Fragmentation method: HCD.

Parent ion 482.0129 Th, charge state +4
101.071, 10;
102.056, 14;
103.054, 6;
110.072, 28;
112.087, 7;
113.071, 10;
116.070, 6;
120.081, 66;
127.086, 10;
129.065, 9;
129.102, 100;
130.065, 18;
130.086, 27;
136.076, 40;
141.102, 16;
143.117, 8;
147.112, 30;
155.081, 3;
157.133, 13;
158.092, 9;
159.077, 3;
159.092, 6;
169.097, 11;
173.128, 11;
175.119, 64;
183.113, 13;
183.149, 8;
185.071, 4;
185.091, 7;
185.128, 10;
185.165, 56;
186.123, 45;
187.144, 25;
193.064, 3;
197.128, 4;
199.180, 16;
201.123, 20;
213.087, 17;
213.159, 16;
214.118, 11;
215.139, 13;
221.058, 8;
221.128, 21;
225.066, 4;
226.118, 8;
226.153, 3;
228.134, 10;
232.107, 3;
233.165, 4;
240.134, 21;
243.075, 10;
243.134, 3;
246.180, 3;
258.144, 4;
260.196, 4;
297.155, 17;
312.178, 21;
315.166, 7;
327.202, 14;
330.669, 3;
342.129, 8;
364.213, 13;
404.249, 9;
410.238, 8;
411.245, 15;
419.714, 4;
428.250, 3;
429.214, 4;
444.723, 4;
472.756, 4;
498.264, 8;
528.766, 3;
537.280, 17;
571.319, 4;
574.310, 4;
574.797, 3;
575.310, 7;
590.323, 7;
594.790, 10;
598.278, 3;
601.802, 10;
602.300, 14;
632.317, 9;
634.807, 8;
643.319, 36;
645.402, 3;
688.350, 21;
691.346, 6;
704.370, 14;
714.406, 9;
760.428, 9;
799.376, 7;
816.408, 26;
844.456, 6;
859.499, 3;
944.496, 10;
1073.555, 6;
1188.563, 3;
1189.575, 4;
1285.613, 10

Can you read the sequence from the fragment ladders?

The precursor ion (m/z 482.0129, charge 4+) has a neutral mass of 1924.022 Da.

Series: y; read from: C-terminus; start: water plus a proton (19.018):
y1 175.119: +156.101 = R
y2 312.178: +137.059 = H
y3 411.245: +99.067 = V
y4 574.310: +163.065 = Y
y5 688.350: +114.040 = N
y6 816.408: +128.058 = Q
y7 944.496: +128.088 = K
y8 1073.555: +129.059 = E
y9 1188.563: +115.008 = D
y10 1285.613: +97.050 = P
Whole peptide (MH+) minus the last y ion: 639.42 = a stretch of undetermined residues

b ladder, read from the N-terminal end, beginning with a proton (1.007):
b2 213.159: +212.152 = maybe L/I + V; order not shown
b3 327.202: +114.043 = N

Joining the ladders at b 327.202 and y 1285.613: 313.22 = a stretch of undetermined residues

From these steps alone: [212.152 Da]N[313.22 Da]PDEKQNYVHR.

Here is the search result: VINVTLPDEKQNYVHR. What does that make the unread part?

VI weighs 212.152, for the gap of 212.152.
VTL weighs 313.200, for the gap of 313.22.
Its calculated mass is 1924.017 Da, and the precursor gives 1924.022.

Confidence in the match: very strong, 98%
Labelled peaks: 101.071 = imm Q, 102.056 = imm E, 110.072 = imm H, 112.087 = imm R-NH3, 136.076 = imm Y, 158.092 = y(1)-NH3+, 175.119 = y(1)+, 185.165 = a(2)+, 213.159 = b(2)+, 297.155 = internal NVT-H2O, 312.178 = y(2)+, 315.166 = internal NVT, 327.202 = b(3)+, 342.129 = internal PDE, 411.245 = y(3)+, 428.250 = internal INVT, 429.214 = y(10)+++, 472.756 = y(7)++, 528.766 = y(8)-NH3++, 537.280 = y(8)++, 574.310 = y(4)+, 594.790 = y(9)++, 598.278 = internal PDEKQ, 634.807 = y(10)-NH3++, 643.319 = y(10)++, 688.350 = y(5)+, 691.346 = y(11)-NH3++, 799.376 = y(6)-NH3+, 816.408 = y(6)+, 944.496 = y(7)+, 1073.555 = y(8)+, 1188.563 = y(9)+, 1189.575 = y(9)+ isotope, 1285.613 = y(10)+